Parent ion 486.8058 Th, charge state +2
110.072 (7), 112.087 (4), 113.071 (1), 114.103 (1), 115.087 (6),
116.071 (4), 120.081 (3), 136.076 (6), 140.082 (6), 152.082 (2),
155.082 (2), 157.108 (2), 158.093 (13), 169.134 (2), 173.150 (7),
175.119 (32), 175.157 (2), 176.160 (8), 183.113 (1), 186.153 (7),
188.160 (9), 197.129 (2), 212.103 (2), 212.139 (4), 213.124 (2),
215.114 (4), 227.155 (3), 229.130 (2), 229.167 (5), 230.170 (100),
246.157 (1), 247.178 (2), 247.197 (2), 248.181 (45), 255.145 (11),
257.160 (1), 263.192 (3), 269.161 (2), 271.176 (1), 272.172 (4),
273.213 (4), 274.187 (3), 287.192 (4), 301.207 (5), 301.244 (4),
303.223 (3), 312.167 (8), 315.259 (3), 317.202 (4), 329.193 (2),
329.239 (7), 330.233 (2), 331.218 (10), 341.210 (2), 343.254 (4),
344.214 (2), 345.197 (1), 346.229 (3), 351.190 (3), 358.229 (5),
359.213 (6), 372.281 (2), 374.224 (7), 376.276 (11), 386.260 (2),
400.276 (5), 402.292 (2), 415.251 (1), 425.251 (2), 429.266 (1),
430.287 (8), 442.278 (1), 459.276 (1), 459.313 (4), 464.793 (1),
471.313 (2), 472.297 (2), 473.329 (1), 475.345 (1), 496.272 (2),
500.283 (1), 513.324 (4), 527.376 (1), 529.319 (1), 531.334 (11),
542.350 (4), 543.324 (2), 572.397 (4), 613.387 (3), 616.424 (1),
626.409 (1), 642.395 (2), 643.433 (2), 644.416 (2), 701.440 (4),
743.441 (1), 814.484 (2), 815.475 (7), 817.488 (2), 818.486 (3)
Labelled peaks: 175.119 y1; 272.172 y2; 329.193 y3; 442.278 y4; 543.324 y5; 642.395 y6; 331.218 b1; 430.287 b2; 531.334 b3; 644.416 b4; 701.440 b5; 157.108 y1-H2O; 158.093 y1-NH3; 255.145 y2-NH3; 312.167 y3-NH3; 425.251 y4-NH3; 513.324 b3-H2O; 626.409 b4-H2O; 303.223 a1; 402.292 a2; 616.424 a4; 112.087 immonium R-NH3; 230.170 tag ion
Ranked matches: {"[TMT6plex]-TVTLGPR": "99%"}
Formula: C40[13C]4H78N11[15N]O12 | Theoretical neutral mass: 971.5967 Da | Precursor mass error: +0.4 ppm | Residues the ladder does not order: none

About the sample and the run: enzyme=trypsin. Data were collected with HCD fragmentation on Q Exactive HF.